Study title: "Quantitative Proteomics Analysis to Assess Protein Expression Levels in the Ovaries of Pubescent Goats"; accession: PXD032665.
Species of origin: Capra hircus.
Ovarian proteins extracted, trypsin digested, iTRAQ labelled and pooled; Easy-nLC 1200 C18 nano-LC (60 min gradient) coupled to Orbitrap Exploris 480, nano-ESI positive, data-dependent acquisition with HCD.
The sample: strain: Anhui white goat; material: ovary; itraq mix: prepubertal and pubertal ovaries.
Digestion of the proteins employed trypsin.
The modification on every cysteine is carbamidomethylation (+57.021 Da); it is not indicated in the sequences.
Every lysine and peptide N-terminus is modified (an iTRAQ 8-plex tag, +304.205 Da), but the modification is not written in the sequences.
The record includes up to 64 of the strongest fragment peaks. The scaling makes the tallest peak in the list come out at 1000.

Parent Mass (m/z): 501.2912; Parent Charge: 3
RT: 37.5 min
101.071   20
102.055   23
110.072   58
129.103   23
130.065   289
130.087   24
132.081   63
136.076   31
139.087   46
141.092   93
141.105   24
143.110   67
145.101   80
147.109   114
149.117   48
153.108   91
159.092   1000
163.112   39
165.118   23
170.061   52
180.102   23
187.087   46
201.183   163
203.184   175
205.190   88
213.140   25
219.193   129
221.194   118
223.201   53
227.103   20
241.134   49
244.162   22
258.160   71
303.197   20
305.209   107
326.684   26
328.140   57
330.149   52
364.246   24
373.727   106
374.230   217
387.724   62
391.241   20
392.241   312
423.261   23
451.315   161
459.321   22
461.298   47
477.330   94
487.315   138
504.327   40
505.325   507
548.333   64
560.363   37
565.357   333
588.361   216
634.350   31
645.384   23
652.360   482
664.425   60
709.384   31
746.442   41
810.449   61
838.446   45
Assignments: y1 +K 451.32; y2 +N 565.36; y3 +V 664.43; b1 +S 392.24; b2 +L 505.33; b3 +M[Oxidation] 652.36; y2-NH3 548.33; b2-H2O 487.32; b3-CH4SO 588.36; b3-H2O 634.35; a1 364.25; a2 477.33; immonium W 159.09; cleaved tag 305.21
Top candidate: SLM[Oxidation]WVNK - 99%
Precursor error: -4.4 ppm
Matched intensity: 53%
Cleavages seen: 6 of 6
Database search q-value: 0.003
Protein match: CB1 cannabinoid receptor-interacting protein 1 (CNRIP1, A0A452EYK4)
Position in protein: 154-160
Order taken from the database: none